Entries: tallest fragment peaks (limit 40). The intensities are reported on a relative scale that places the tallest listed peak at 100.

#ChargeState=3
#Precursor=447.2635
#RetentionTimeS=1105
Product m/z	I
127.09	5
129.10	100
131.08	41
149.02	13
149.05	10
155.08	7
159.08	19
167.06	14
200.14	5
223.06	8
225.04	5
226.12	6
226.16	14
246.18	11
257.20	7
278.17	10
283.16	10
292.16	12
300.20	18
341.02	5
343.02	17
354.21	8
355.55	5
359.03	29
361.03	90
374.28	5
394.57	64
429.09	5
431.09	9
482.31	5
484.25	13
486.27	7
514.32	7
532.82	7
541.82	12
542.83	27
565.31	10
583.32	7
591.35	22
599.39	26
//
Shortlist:
- SAPGGGSKVPQKKV 90%
Elemental formula: C58H102N18O18; Precursor mass error: +5.0 ppm; Explained intensity: 39%; Cleavages seen: 6 of 13; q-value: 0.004; Taxon: Homo sapiens
Assignments:
131.08  a2
159.08  b2
226.12  int(APG)
246.18  y2
300.20  y5^2
354.21  int(PQK)
374.28  y3
394.57  y12^3
482.31  int(PQKK)
484.25  int(PGGGSK)
514.32  y10^2
542.83  y11^2
591.35  y12^2
599.39  y5

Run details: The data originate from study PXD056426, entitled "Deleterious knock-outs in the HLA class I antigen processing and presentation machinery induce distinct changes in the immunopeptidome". organism=Homo sapiens. Sample details: strain: HAP1; material: cultured cells; extract: HLA class I immunopeptides (W6/32 immunoprecipitation). Proteolytic digestion was not part of the sample preparation. Recorded with HCD fragmentation (instrument: Q Exactive HF).